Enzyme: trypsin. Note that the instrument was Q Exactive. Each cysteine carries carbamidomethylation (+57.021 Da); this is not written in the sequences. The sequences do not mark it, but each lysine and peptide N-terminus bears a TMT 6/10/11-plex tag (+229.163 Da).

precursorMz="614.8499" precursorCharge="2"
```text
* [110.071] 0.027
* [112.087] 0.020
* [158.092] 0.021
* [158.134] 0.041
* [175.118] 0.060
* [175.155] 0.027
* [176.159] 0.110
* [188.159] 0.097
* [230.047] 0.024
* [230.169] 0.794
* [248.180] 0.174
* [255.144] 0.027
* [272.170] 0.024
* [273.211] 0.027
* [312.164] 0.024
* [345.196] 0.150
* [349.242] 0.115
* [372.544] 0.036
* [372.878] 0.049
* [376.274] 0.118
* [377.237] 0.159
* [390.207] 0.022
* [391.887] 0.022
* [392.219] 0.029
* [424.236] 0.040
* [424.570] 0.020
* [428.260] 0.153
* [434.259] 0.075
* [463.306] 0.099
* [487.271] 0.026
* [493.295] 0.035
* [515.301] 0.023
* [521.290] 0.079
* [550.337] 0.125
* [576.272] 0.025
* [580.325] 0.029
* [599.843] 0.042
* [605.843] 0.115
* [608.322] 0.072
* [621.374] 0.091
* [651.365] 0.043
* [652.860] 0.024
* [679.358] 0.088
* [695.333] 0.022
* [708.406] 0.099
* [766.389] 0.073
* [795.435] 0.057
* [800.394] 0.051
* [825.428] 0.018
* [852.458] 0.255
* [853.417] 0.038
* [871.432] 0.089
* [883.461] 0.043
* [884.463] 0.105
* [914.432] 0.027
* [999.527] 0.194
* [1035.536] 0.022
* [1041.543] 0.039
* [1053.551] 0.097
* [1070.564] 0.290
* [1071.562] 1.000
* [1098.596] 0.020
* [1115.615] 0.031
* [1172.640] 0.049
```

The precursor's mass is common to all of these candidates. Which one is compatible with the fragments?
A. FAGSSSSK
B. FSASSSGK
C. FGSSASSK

C, namely FGSSASSK. Matched b and y ions per candidate: 8 for A, 4 for B and 14 for C.

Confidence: confident
Assignments: cleaved tag at 230.169, a1 at 349.242, y1 at 376.274, b1 at 377.237, b2 at 434.259, y2 at 463.306, a3 at 493.295, b3 at 521.290, y3 at 550.337, a4 at 580.325, prec-H2O++ at 605.843, b4 at 608.322, y4 at 621.374, a5 at 651.365, b5 at 679.358, y5 at 708.406, b6 at 766.389, y6 at 795.435, a7 at 825.428, y7 at 852.458, b7 at 853.417